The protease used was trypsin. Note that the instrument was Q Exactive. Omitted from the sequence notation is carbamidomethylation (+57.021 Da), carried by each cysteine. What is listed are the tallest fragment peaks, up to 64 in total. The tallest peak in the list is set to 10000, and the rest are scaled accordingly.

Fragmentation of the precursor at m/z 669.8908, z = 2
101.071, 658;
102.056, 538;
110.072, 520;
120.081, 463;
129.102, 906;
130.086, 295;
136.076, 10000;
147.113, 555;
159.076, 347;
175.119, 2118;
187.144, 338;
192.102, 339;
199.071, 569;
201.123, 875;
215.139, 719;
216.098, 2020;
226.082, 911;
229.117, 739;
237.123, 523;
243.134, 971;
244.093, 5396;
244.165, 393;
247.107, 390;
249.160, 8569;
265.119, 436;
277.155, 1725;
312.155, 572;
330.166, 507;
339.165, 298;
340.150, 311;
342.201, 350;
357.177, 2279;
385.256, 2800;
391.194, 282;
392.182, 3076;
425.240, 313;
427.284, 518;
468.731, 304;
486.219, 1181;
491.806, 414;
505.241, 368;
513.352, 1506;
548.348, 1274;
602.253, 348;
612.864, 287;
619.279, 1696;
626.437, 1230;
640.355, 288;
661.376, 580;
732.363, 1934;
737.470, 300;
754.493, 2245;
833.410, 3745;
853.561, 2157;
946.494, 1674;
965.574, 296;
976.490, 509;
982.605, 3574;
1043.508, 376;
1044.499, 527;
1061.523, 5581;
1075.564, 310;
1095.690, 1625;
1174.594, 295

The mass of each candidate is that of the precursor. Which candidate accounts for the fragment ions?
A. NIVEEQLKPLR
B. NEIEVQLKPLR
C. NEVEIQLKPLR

Select B (NEIEVQLKPLR). Matched b and y fragment ions: 6 for A, 15 for B and 9 for C.

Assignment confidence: 99%
Explained peaks:
y1	175.119
y3	385.256
y4	513.352
y5	626.437
y6	754.493
y7	853.561
y7++	427.284
y8	982.605
y8++	491.806
y9	1095.690
y9++	548.348
y10++	612.864
b2	244.093
b3	357.177
b4	486.219
y6-NH3	737.470
y8-NH3	965.574
b2-H2O	226.082
b3-H2O	339.165
b3-NH3	340.150
a2	216.098
p-NH3++	661.376
IEV internal	342.201
Q immonium	101.071
E immonium	102.056
Another precursor seems to contribute: YIDLTINNSER (2+), giving b2 277.155, y3 391.194, b3 392.182, y5 619.279, y6 732.363, y7 833.410, y8 946.494, y9 1061.523